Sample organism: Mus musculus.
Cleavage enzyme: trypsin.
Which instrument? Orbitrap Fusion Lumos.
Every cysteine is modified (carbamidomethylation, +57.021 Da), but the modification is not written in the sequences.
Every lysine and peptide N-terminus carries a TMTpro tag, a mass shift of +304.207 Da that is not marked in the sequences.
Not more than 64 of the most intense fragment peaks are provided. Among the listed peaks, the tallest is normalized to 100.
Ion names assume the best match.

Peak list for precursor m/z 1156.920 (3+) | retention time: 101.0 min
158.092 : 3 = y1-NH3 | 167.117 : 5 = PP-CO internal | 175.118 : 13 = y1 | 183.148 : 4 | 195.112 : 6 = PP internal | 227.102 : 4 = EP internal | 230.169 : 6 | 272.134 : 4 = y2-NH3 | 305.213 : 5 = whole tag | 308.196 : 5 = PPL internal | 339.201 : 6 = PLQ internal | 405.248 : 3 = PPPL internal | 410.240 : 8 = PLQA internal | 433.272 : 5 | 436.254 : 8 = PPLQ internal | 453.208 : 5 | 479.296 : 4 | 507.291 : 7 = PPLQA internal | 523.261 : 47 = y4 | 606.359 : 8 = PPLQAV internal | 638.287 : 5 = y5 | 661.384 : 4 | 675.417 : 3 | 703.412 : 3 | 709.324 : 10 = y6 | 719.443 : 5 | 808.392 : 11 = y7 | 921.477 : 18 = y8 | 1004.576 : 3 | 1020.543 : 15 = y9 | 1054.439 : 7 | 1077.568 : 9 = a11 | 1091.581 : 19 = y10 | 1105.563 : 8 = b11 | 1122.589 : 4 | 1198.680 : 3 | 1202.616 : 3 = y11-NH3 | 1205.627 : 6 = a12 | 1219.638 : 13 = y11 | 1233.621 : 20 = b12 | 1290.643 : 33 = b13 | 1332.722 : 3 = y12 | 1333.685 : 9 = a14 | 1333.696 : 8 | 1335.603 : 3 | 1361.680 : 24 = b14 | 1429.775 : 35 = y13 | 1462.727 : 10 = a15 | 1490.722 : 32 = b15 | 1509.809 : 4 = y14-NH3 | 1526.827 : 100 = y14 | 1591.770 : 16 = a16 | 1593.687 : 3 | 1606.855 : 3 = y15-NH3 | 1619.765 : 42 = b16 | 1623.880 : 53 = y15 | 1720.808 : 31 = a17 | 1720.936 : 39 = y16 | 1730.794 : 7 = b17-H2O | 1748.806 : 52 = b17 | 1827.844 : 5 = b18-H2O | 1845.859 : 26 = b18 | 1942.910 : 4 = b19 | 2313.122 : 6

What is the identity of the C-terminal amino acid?
Arginine (R).

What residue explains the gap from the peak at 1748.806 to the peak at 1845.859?
A gap of 97.053 fits proline (P), residue mass 97.053.

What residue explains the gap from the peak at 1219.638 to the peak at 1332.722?
Spacing 113.084 -> leucine or isoleucine (L/I), residue mass 113.084.

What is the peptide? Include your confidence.
RGGGGSGGGGTQGAEEEPPPPLQAVLVADSFNR (confidence 0.99)

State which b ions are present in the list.
b11, b12, b13, b14, b15, b16, b17, b18 and b19.